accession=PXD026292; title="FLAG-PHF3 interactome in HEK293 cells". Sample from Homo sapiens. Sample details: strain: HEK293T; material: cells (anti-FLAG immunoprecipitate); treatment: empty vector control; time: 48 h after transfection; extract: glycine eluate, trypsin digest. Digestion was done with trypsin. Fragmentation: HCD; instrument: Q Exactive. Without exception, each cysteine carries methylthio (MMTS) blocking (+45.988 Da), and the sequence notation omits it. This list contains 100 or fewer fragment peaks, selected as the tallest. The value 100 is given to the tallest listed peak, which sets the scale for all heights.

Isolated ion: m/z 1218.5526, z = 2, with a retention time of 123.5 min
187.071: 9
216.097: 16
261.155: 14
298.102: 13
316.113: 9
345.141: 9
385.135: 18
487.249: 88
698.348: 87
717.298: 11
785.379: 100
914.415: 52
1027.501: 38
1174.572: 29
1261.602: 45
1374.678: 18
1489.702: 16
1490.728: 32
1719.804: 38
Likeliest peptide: SQEGESVTEDISFLESPNPENK
Conf.: 99%
Modified residues: none; Calculated mass: 2435.0976 Da; Cleavages seen: 13 of 21; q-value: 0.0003; Order not fixed by the main ion series: S1-Q2, G4-V7, T8-E9, P17-N18, P19-E20, N21-K22
Peak labels:
- int. EG, 187.071
- b2, 216.097
- y2, 261.155
- int. EGE-H2O, 298.102
- int. EGE, 316.113
- b3, 345.141
- b4-NH3, 385.135
- y4, 487.249
- y6, 698.348
- b7, 717.298
- y7, 785.379
- y8, 914.415
- y9, 1027.501
- y10, 1174.572
- y11, 1261.602
- y12, 1374.678
- y13, 1489.702
- y15, 1719.804